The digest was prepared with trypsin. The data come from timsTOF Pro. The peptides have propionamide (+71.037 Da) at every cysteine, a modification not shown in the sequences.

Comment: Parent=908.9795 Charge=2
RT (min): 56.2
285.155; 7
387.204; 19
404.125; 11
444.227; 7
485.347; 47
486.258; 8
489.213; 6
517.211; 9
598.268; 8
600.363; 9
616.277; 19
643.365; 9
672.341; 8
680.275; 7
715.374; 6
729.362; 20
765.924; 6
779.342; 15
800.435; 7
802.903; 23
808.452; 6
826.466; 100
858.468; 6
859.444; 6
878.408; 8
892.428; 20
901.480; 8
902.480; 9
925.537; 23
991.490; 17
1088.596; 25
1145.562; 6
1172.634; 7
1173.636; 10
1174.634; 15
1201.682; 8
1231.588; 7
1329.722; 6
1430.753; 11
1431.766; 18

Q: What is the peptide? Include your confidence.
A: VLCGGDIYVPEDPKLK, 99%

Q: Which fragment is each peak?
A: y(4)+ at 485.347; y(5)+ at 600.363; y(7)+ at 826.466; y(8)+ at 925.537; y(9)+ at 1088.596; y(10)+ at 1201.682; y(13)+ at 1430.753; y(14)++ at 802.903; y(15)++ at 859.444; b(3)+ at 387.204; b(4)+ at 444.227; b(6)+ at 616.277; b(7)+ at 729.362; b(8)+ at 892.428; b(9)+ at 991.490; y(7)-H2O+ at 808.452; b(6)-H2O+ at 598.268; internal-CGGD at 404.125; y(13)+ M+1 at 1431.766

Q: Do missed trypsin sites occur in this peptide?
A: Missed sites: 1, after K14.

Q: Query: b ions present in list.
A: b3, b4, b6, b7, b8 and b9.

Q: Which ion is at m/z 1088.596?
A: The peak at m/z 1088.596 belongs to y(9)+, i.e. the last 9 residues (YVPEDPKLK), charge 1+.